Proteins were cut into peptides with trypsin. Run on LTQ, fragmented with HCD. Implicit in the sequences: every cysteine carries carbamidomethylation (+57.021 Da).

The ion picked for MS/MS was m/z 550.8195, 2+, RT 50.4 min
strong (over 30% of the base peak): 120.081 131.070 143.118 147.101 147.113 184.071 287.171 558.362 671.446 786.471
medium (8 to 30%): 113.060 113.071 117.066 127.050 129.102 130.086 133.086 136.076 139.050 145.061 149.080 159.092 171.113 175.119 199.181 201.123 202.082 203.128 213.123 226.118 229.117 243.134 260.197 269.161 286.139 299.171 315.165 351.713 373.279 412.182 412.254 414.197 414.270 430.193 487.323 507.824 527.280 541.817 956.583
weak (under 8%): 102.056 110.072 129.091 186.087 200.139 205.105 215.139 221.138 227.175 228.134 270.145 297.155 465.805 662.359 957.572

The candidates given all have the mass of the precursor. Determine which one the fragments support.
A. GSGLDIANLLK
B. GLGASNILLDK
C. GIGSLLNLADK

Pick A, GSGLDIANLLK.

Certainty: very high
Fragment matches:
a2	117.066
b2-18	127.050
y1-18	129.102
y1-17	130.086
int GL-28	143.118
b2	145.061
y1	147.113
int GL	171.113
b3-18	184.071
int AN	186.087
int LL-28	199.181
int NL-28	200.139
int LD-28	201.123
b3	202.082
int LL	227.175
int NL	228.134
int LD	229.117
y2	260.197
int GLD	286.139
a4	287.171
b4-18	297.155
int IAN	299.171
b4	315.165
y3	373.279
b5-18	412.182
int IANL	412.254
int DIAN	414.197
b5	430.193
y4	487.323
parent-18^2	541.817
y5	558.362
y6	671.446
y7	786.471
y9	956.583